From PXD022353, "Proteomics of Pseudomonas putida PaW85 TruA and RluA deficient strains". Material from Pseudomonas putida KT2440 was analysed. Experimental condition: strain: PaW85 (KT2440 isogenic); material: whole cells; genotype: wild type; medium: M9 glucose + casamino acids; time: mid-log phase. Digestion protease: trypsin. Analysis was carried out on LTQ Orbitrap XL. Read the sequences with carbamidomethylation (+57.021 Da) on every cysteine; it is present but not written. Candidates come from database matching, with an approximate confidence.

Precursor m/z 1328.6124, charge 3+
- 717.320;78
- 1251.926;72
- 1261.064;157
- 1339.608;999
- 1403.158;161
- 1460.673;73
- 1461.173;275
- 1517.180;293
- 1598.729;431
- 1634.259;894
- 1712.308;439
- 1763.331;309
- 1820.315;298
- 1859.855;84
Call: ACIDTGVAYLDTAIHEEPGKICETPPWYGNYEWK, probability 90%
Mods: only the fixed ones | Elemental formula: C180H259N43O56S2 | Calculated mass: 3982.8182 Da | Mass error: -0.7 ppm | Matched intensity: 82% | Bond coverage: 9 of 33 | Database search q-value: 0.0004 | Protein: Saccharopine dehydrogenase (PP_2928, Q88IS1) | Protein positions: 100-133 | Organism: Pseudomonas putida
Marked peaks:
b7 717.320
y10 1339.608
y23^2 1403.158
y24^2 1460.673
y25^2 1517.180
y26^2 1598.729
y27^2 1634.259
y29^2 1712.308
y31^2 1820.315
b17 1859.855